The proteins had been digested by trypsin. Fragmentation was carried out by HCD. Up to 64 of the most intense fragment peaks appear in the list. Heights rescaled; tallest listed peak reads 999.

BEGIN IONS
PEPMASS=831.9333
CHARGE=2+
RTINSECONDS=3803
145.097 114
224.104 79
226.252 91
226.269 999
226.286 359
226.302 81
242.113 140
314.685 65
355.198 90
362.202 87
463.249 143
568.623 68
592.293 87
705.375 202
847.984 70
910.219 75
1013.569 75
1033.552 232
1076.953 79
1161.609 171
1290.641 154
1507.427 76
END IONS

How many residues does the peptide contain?
15 amino acid residues.

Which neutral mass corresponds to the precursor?
Result 1661.852 Da; calc: (m/z − 1.00728) × 2.

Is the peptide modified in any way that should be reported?
The answer is no.

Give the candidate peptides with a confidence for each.
ATSLEQTNILETSQK
Confidence: secure, 99%

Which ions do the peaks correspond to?
1033.552 [y_9], 705.375 [y_6], 1161.609 [y_10], 1290.641 [y_11], 463.249 [y_4], 242.113 [b_3-H2O], 145.097 [a_2], 355.198 [b_4-H2O], 592.293 [y_5], 362.202 [y_3]